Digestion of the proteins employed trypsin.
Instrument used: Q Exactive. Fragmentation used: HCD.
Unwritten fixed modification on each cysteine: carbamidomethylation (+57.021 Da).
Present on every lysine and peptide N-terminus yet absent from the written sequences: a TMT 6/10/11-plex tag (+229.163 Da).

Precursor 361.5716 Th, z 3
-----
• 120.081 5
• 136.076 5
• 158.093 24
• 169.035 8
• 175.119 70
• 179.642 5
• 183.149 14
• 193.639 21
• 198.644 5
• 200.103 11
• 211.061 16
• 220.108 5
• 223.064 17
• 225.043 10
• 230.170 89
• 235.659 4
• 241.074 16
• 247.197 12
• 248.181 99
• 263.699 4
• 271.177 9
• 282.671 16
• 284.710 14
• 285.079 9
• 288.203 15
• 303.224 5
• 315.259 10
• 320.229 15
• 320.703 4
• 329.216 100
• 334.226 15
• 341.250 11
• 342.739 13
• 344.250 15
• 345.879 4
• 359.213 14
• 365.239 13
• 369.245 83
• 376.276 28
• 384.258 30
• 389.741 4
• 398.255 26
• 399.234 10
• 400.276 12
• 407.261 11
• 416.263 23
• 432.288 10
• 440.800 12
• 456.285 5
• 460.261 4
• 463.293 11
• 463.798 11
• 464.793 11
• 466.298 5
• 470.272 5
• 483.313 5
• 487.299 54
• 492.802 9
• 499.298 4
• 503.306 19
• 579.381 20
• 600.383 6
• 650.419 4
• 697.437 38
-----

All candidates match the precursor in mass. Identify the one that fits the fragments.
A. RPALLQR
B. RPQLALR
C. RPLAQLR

Select C (RPLAQLR). Matched b and y ions by option: 6 for A, 6 for B and 9 for C.

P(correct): 0.99
Explained peaks: 175.119 [y1] | 288.203 [y2] | 416.263 [y3] | 487.299 [y4] | 600.383 [y5] | 697.437 [y6] | 193.639 [b1++] | 334.226 [b4++] | 398.255 [b5++] | 158.093 [y1-NH3] | 271.177 [y2-NH3] | 399.234 [y3-NH3] | 470.272 [y4-NH3] | 466.298 [b2-NH3] | 579.381 [b3-NH3] | 650.419 [b4-NH3] | 389.741 [b5-NH3++] | 230.170 [tag ion]